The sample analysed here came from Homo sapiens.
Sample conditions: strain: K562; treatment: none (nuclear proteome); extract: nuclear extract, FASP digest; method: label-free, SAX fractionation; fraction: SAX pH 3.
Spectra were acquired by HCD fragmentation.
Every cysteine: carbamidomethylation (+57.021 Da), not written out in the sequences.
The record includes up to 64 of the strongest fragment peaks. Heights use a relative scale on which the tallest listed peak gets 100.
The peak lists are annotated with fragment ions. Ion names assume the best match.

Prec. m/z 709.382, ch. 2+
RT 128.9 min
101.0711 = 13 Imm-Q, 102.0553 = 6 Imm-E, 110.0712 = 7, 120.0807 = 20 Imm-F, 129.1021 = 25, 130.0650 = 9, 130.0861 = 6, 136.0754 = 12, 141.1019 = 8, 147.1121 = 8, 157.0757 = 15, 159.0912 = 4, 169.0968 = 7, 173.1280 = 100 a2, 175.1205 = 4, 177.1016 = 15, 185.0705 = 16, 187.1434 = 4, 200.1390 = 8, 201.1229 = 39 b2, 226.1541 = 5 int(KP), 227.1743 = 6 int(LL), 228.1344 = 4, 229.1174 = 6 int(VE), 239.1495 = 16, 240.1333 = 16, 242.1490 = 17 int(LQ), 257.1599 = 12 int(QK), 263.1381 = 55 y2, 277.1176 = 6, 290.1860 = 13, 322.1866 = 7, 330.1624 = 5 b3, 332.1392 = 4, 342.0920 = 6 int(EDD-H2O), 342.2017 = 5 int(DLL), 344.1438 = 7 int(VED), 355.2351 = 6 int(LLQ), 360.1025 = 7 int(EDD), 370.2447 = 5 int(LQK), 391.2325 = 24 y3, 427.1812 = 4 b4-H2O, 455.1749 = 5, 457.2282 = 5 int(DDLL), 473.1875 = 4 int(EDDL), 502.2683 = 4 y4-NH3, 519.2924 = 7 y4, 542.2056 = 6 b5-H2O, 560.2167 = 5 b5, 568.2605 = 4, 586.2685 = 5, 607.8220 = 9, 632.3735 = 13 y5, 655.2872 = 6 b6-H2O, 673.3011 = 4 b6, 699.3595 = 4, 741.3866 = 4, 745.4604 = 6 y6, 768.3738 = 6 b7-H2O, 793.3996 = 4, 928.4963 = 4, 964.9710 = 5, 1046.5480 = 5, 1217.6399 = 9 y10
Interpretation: TVEDDLLLQKPF
Estimated probability: 99%
Runners-up: none
Molecular formula: C65H104N14O21; Bonds covered: 8 of 11; Source protein: Protein FRA10AC1 (FRA10AC1, Q70Z53); Protein's organism: Homo sapiens; Order not shown by the fragments: T1-V2, P11-F12